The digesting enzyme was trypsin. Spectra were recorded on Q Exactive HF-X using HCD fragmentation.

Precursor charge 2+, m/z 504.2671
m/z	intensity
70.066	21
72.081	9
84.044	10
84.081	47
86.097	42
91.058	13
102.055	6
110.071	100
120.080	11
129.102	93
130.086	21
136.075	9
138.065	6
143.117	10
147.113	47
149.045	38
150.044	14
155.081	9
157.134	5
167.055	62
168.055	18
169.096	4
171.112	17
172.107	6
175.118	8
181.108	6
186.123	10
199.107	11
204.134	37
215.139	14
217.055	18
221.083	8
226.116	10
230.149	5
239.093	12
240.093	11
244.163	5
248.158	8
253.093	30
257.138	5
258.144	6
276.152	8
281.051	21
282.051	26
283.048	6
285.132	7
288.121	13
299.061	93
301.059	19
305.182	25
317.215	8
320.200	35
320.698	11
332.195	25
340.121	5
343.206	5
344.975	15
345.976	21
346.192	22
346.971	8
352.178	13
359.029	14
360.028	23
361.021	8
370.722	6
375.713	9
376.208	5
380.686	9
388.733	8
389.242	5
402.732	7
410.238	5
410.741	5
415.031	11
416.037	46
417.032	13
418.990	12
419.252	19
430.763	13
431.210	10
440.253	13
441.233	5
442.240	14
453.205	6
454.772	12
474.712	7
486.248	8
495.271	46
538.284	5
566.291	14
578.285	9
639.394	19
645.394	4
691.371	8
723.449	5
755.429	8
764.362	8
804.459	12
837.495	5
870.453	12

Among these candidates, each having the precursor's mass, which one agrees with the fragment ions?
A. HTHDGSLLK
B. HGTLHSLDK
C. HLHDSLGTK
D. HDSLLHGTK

D = HDSLLHGTK.

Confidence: 99%
Assigned peaks: 147.113 -> y1 | 248.158 -> y2 | 305.182 -> y3 | 442.240 -> y4 | 755.429 -> y7 | 870.453 -> y8 | 253.093 -> b2 | 340.121 -> b3 | 453.205 -> b4 | 566.291 -> b5 | 352.178 -> b6(2+) | 380.686 -> b7(2+) | 431.210 -> b8(2+) | 129.102 -> y1-H2O | 130.086 -> y1-NH3 | 230.149 -> y2-H2O | 538.284 -> y5-NH3 | 495.271 -> precursor-H2O(2+) | 84.081 -> Imm-K-NH3 | 86.097 -> Imm-L/I | 110.071 -> Imm-H
Probably co-isolated: FHRHLIGK, charge 2, m/z 504.30; its peaks: 204.134 -> y2 | 285.132 -> b2 | 317.215 -> y3 | 441.233 -> b3 | 691.371 -> b5 | 804.459 -> b6